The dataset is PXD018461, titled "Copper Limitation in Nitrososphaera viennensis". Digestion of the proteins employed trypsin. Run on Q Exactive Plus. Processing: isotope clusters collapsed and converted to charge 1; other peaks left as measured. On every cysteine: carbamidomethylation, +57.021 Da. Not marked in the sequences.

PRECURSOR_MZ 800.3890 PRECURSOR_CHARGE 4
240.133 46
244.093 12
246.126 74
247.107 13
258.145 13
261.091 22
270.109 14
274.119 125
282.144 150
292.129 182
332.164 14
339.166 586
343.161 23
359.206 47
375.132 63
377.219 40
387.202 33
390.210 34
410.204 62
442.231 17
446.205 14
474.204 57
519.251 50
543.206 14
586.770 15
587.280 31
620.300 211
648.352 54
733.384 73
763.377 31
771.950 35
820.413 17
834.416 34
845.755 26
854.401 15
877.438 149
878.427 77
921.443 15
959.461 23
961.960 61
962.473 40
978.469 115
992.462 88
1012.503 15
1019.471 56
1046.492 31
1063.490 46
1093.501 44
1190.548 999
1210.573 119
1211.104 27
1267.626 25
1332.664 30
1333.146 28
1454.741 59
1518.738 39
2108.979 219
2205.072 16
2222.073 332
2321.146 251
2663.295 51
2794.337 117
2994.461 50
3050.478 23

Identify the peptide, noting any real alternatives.
FGSLMENVVLADSKREPDFADGSLTENTR [very strong]

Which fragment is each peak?
390.210 = y3, 519.251 = y4, 620.300 = y5, 733.384 = y6, 820.413 = y7, 877.438 = y8, 992.462 = y9, 1063.490 = y10, 1210.573 = y11, 854.401 = y15 2+, 961.960 = y17 2+, 1019.471 = y18 2+, 2108.979 = y19, 2222.073 = y20, 2321.146 = y21, 1267.626 = y23 2+, 2663.295 = y24, 2794.337 = y25, 2994.461 = y27, 292.129 = b3, 2205.072 = y20-NH3, 274.119 = b3-H2O, 387.202 = b4-H2O, 959.461 = b9-H2O, 240.133 = int GSL-H2O, 244.093 = int EN, 258.145 = int GSL, 261.091 = int ME, 332.164 = int SLM, 343.161 = int ENV, 375.132 = int MEN, 442.231 = int ENVV, 474.204 = int MENV

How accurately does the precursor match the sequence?
Expected m/z 800.3898; deviation -0.9 ppm.

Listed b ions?
b3.